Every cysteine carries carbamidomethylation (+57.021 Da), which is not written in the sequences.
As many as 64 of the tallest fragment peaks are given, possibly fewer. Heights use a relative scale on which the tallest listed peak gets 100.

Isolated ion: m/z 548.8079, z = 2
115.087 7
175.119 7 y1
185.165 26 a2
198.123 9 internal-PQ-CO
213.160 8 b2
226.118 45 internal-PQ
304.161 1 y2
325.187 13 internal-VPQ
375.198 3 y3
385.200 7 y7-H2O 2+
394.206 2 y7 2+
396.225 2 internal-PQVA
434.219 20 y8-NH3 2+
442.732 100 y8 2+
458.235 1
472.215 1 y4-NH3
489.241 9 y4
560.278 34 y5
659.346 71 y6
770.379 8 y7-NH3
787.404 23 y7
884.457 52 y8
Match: LVPQVANAER
Match probability: 99%
Competing matches: nothing close
Theoretical neutral mass: 1095.6037 Da
Intensity explained: 98%
Bonds covered: 8 of 9
Precursor neutral mass: 1095.601 Da

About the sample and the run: The sample derives from Homo sapiens. Fragmentation was carried out by HCD.